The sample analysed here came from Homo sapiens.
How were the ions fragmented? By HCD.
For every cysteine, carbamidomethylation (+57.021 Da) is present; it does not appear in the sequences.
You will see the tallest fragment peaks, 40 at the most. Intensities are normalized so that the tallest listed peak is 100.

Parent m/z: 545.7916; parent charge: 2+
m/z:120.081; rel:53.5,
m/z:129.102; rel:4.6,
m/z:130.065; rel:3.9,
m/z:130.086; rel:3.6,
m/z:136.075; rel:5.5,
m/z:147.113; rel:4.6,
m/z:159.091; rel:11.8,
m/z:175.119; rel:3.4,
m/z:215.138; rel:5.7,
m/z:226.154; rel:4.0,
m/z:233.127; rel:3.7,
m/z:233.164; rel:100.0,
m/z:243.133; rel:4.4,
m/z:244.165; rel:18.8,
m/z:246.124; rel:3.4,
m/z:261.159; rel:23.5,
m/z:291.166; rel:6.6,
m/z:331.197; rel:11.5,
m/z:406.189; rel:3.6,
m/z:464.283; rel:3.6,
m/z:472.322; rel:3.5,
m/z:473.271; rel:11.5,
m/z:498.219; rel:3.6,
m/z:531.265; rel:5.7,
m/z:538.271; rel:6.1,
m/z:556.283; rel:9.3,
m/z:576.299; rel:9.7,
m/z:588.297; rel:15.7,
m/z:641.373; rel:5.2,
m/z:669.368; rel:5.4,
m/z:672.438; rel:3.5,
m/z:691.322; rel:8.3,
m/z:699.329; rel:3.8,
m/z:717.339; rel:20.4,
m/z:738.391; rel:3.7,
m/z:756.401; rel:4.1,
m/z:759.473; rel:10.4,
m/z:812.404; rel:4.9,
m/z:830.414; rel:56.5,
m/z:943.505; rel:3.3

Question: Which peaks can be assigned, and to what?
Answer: 147.113 y1 | 244.165 y2 | 331.197 y3 | 473.271 y5 | 588.297 y6 | 717.339 y7 | 943.505 y9 | 261.159 b2 | 129.102 y1-18 | 130.086 y1-17 | 226.154 y2-18 | 699.329 y7-18 | 233.164 a2 | 215.138 internal LE-28 | 243.133 internal LE | 120.081 immonium F

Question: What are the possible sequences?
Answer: FILEDAASPK [firm]